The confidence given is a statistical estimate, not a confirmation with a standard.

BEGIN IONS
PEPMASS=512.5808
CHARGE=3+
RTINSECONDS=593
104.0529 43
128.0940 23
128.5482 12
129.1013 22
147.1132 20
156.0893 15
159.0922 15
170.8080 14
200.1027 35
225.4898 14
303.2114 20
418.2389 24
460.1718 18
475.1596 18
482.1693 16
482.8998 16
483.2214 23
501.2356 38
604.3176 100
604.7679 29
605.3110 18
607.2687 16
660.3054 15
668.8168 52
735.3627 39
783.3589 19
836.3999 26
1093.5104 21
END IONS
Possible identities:
- AQKDGAETMWDRK, probability 99%
Mass error: +0.5 ppm; Share of listed intensity explained: 72%; Protein match: Carbon monoxide dehydrogenase (cooS, A0A4P9CC47); Organism: Eubacterium maltosivorans; Stretches of unproven order: A1-Q2, G5-A6
What each peak is: 147.1132 is y1 +K; 303.2114 is y2 +R; 418.2389 is y3 +D; 604.3176 is y4 +W; 735.3627 is y5 +M; 836.3999 is y6 +T; 483.2214 is y7(2+) +E; 1093.5104 is y9 +GA; 604.7679 is y10(2+) +D; 668.8168 is y11(2+) +K; 200.1027 is b2 +AQ; 129.1013 is y1-18; 660.3054 is y11-17(2+); 156.0893 is b3-17(2+); 783.3589 is b8-18; 104.0529 is M immonium; 159.0922 is W immonium

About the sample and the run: This sample is of Eubacterium maltosivorans origin. Recorded for this sample: material: cells; medium: basal medium with 2.5 g/L peptone and 2.5 g/L yeast extract; treatment: betaine; dose: 20 mM; time: late exponential phase. Peptides were produced with trypsin as the protease. The mass spectrometer used was Orbitrap Exploris 480, with HCD as the fragmentation method.